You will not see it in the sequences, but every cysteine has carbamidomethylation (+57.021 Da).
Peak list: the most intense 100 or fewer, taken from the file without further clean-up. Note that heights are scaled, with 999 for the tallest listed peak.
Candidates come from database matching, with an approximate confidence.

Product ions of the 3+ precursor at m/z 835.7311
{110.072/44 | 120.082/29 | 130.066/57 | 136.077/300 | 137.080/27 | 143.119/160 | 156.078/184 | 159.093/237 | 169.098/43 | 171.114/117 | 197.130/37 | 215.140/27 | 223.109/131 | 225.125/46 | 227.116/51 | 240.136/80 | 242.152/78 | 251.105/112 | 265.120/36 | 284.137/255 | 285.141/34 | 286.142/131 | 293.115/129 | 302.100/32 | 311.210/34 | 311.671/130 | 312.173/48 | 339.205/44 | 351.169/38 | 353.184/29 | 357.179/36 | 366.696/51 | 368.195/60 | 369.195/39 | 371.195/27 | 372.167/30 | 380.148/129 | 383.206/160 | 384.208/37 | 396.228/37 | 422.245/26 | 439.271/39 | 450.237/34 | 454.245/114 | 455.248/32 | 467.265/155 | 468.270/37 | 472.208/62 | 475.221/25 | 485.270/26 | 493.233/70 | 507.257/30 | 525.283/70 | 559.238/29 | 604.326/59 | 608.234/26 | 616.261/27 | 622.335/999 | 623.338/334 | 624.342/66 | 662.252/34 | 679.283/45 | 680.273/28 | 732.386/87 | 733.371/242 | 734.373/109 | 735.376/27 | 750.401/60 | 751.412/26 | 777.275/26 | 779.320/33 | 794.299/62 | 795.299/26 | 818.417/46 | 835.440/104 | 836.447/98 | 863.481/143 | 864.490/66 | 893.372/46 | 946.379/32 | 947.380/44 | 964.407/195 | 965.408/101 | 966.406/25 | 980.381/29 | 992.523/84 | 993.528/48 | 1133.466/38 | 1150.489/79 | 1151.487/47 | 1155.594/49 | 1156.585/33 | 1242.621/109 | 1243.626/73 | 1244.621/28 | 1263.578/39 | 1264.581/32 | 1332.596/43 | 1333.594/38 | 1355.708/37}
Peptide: AVDADSGYNAWLSYELQPAAVGAH
Probability: 99%
Mods: none
Chemical formula: C112H161N29O37
Calculated monoisotopic mass: 2504.1608 Da
Precursor error: +4.2 ppm
Matched intensity: 84%
Bonds covered: 22 of 23
Species: Homo sapiens
Order not fixed by the main ion series: A1-V2
Peak labels: 622.335 y_7+, 623.338 y_7+ isotope, 136.077 imm(Y), 284.137 y_3+, 733.371 y_8-NH3+, 159.093 imm(W), 964.407 b_10+, 156.078 y_1+, 383.206 y_4+, 143.119 a_2+, 467.265 int(PAAVGA), 863.481 y_9+, 223.109 int(SY-CO), 286.142 b_3+, 311.671 y_7++, 380.148 int(SYE), 293.115 int(YE), 171.114 b_2+, 454.245 y_5+, 251.105 int(SY), 734.373 y_8-NH3+ isotope, 1242.621 y_12+, 965.408 b_10+ isotope, 992.523 y_10+, 240.136 int(PAA), 1150.489 b_11+, 242.152 int(LQ), 1243.626 y_12+ isotope, 493.233 int(LSYE), 525.283 y_6+, 864.490 y_9+ isotope, 624.342 y_7+ 2nd isotope, 472.208 b_5+, 750.401 y_8+, 368.195 int(QPAA), 227.116 y_2+, 1155.594 y_11+, 312.173 y_7++ isotope, 993.528 y_10+ isotope, 1151.487 b_11+ isotope, 893.372 b_9+, 110.072 imm(H), 947.380 b_10-NH3+, 339.205 int(LQP), 169.098 int(PA), 1332.596 b_13-H2O+, 1263.578 b_12+, 1333.594 b_13-H2O+ isotope, 1133.466 b_11-NH3+, 396.228 int(PAAVG), 384.208 y_4+ isotope, 468.270 int(PAAVGA) isotope, 1355.708 y_13+, 357.179 b_4+, 265.120 int(YE-CO), 285.141 y_3+ isotope, 779.320 b_8+, 455.248 y_5+ isotope, 302.100 int(DAD), 1264.581 b_12+ isotope, 372.167 int(NAW), 559.238 b_6+, 353.184 int(ELQ-H2O), 1244.621 y_12+ 2nd isotope, 616.261 b_7+, 371.195 int(ELQ), 137.080 imm(Y) isotope, 735.376 y_8-NH3+ 2nd isotope, 966.406 b_10+ 2nd isotope

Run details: Derived from Homo sapiens. Fragmentation by HCD.